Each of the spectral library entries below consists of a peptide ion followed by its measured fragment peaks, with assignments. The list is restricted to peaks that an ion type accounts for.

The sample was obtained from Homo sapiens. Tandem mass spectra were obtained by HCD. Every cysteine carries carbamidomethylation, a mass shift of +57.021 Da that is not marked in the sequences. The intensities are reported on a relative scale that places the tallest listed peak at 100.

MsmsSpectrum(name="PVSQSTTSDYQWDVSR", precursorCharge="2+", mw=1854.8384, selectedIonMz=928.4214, mz_array=np.array([136.075,169.133,175.118,197.128,216.096,262.150,266.149,284.158,303.130,361.217,394.208,412.217,476.242,662.323,790.376,903.401,919.415,953.445,1256.541,1357.594,1444.629,1659.723]), intensity_array=np.array([6,100,12,56,28,31,11,31,9,18,14,39,37,37,11,11,41,52,74,53,78,78]), annotation=["imm Y","a2","y1","b2","internal SQ","y2","b3-H2O","b3","internal SQS","y3","b4-H2O","b4","y4","y5","y6","b9","prec-H2O++","y7","y10","y11","y12","y14"])
Confidence: firm, 99%

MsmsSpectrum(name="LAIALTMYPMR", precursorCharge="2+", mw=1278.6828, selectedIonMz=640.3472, mz_array=np.array([136.076,157.133,158.092,175.119,185.128,197.127,215.139,256.165,298.212,341.254,369.249,386.185,403.212,549.252,566.276,697.315,798.363,911.440,982.485,1095.570]), intensity_array=np.array([27,75,6,39,100,5,8,29,60,17,25,24,44,6,46,52,86,55,59,14]), annotation=["imm Y","a2","y1-NH3","y1","b2","internal LT-H2O","internal LT","internal AIA","b3","a4","b4","y3-NH3","y3","y4-NH3","y4","y5","y6","y7","y8","y9"])
Confidence: firm, 99%

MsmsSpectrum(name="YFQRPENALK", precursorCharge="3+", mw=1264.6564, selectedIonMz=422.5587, mz_array=np.array([120.081,129.102,130.086,136.076,147.113,227.102,242.185,260.197,276.133,283.144,285.169,311.138,331.234,341.146,412.180,414.243,432.235,445.276,469.264,469.756,478.269,511.264,543.290,551.802,671.371]), intensity_array=np.array([31,24,21,100,22,1,1,6,2,31,3,2,2,2,2,3,5,2,3,5,18,3,2,18,5]), annotation=["imm F","y1-H2O","y1-NH3","imm Y","y1","internal PE","y2-H2O","y2","internal FQ","a2","internal QR","b2","y3","internal PEN","internal PENA","y7++","internal FQR","y4","y8-H2O++","y8-NH3++","y8++","internal QRPE","y9-NH3++","y9++","y6"])
Confidence: firm, 99%